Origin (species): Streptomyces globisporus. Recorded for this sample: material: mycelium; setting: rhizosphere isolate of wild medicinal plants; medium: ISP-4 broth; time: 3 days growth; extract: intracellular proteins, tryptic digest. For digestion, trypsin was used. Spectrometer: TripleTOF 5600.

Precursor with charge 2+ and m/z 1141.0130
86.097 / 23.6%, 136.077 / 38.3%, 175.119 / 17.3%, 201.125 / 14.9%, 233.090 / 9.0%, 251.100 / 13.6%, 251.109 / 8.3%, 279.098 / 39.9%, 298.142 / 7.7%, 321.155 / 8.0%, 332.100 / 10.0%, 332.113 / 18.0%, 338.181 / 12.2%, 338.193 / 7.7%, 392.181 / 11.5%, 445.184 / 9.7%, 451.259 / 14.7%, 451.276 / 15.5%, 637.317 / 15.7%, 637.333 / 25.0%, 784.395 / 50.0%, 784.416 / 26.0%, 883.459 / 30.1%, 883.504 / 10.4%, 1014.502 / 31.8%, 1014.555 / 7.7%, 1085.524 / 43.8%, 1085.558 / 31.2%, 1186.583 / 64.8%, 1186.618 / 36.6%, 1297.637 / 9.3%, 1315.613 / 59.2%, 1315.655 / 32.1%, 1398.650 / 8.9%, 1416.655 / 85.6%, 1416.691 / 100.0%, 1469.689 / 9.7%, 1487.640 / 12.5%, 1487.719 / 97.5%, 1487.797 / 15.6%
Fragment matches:
y12 1416.691
y13 1487.719
y10 1186.583
y6 784.395
b2 279.098
immonium Y 136.077
y11 1315.655
y8 1014.502
y9 1085.558
y7 883.459
y5 637.333
immonium L/I 86.097
y1 175.119
int LS 201.125
y3 451.259
a2 251.100
y2 338.181
b3 392.181
y13-H2O 1469.689
y11-H2O 1297.637
y12-H2O 1398.650
y2-NH3 321.155
Best candidate: YDLSEDAATETAMVFGELYR
Conf.: very strong, 99%
Modifications: none
Molecular formula: C100H149N23O36S
Precursor mass error: -6.2 ppm
Matched intensity: 63%
Order not shown by the fragments: Y1-D2, S4-A7, G16-E17